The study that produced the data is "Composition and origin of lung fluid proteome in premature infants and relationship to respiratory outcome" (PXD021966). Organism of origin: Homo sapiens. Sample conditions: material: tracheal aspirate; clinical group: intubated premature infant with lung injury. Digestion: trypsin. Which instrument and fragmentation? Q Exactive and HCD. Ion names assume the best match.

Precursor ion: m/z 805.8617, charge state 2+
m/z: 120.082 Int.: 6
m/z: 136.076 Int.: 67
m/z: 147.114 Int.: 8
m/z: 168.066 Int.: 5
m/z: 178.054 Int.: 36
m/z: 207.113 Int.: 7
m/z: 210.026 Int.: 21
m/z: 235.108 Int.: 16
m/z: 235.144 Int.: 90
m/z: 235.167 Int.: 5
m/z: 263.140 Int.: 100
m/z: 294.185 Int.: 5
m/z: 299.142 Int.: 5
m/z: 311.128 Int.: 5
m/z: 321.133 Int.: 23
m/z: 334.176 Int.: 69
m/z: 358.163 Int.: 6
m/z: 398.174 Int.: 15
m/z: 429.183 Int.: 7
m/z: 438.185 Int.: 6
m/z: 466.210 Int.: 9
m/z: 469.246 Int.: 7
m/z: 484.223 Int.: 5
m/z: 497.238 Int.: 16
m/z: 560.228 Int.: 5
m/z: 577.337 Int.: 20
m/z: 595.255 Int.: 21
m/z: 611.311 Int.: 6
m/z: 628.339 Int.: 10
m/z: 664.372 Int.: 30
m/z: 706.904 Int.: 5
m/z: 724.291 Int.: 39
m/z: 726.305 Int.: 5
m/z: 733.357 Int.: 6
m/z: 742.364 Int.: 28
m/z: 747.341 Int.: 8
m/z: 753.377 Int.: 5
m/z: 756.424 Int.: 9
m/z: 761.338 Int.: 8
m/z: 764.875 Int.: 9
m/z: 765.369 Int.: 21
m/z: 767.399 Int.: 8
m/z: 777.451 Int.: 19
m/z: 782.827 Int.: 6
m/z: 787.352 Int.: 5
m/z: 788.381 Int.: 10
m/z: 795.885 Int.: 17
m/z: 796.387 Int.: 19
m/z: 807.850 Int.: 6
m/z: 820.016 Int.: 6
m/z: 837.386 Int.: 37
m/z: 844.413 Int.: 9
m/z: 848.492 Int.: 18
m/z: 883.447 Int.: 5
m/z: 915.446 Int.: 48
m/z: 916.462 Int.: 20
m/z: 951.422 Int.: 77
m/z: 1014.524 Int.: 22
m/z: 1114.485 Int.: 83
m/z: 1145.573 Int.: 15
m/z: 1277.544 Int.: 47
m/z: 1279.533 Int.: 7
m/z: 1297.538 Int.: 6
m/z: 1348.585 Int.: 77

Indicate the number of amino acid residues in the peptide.
13 amino acid residues.

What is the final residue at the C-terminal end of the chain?
Arginine (R).

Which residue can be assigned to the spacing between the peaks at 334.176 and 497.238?
The observed gap, 163.062, agrees with the residue mass of tyrosine (Y), 163.063.

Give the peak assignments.
y4+ 466.21; y5+ 595.26; y6+ 724.29; y7+ 837.39; y8+ 951.42; y9+ 1114.49; y10+ 1277.54; y11+ 1348.59; b2+ 263.14; b3+ 334.18; b4+ 497.24; a2+ 235.14; a4+ 469.25; int. YA-CO 207.11; int. YA 235.11; int. YAY 398.17; Y immonium 136.08

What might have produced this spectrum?
  VYAYYNLEESCTR - 99%

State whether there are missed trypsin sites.
None were missed.